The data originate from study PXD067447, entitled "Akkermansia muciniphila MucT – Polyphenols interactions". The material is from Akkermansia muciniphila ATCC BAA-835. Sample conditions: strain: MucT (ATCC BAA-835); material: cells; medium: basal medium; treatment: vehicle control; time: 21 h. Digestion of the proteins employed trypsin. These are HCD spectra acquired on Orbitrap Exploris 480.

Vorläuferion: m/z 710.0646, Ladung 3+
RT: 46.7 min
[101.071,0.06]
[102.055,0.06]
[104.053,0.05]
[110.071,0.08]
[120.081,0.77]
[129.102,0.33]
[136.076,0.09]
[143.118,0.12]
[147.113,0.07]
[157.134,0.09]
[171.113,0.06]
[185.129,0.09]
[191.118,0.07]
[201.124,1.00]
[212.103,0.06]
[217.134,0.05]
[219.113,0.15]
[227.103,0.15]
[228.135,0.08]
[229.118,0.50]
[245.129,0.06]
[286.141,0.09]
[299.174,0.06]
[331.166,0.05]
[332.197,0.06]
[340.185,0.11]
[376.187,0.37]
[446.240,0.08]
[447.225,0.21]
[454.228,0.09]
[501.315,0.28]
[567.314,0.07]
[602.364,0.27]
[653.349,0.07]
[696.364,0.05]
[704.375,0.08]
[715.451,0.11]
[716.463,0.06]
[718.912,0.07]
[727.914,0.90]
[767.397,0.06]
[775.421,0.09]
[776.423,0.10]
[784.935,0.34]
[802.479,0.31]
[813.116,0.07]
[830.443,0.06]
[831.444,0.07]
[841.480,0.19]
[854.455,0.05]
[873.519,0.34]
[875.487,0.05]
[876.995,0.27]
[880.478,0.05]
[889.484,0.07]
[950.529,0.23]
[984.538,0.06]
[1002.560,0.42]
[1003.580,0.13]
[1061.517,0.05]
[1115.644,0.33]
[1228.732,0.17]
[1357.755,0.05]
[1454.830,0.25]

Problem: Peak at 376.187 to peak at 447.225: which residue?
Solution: The gap comes to 71.038. The residue that fits is alanine (A), residue mass 71.037.

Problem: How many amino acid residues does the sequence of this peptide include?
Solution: The peptide is 19 residues long.

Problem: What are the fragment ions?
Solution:
* 147.113 = y1 +K
* 501.315 = y4 +PRT
* 602.364 = y5 +T
* 715.451 = y6 +I
* 802.479 = y7 +S
* 873.519 = y8 +A
* 1002.560 = y9 +E
* 1115.644 = y10 +L
* 1228.732 = y11 +L
* 1454.830 = y13 +PE
* 727.914 = y13^2
* 784.935 = y14^2 +N
* 841.480 = y15^2 +L
* 876.995 = y16^2 +A
* 950.529 = y17^2 +F
* 229.118 = b2 +DL
* 376.187 = b3 +F
* 447.225 = b4 +A
* 129.102 = y1-18
* 984.538 = y9-18
* 718.912 = y13-18^2
* 776.423 = y14-17^2
* 201.124 = a2
* 157.134 = internal-AL-28
* 185.129 = internal-AL
* 191.118 = internal-FA-28
* 212.103 = internal-NP
* 219.113 = internal-FA
* 227.103 = internal-PE
* 228.135 = internal-LN
* 299.174 = internal-ALN
* 332.197 = internal-LFA
* 340.185 = internal-PEL
* 446.240 = internal-FALN
* 454.228 = internal-LNPE
* 653.349 = internal-PELLEA
* 102.055 = imm(E)
* 120.081 = imm(F)

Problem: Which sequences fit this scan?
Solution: DLFALNPELLEASITPRTK - 99%

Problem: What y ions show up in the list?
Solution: y1, y4, y5, y6, y7, y8, y9, y10, y11, y13, y14, y15, y16 and y17.

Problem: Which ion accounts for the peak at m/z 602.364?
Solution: m/z 602.364, ion y5, the last 5 residues (TPRTK), charge 1+.

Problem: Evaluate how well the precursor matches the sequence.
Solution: That is an error of +6.8 ppm, since the calculated m/z is 710.0598.

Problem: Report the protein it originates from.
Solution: Aminotransferase (Amuc_1771, B2UMN3), residues 150 to 168.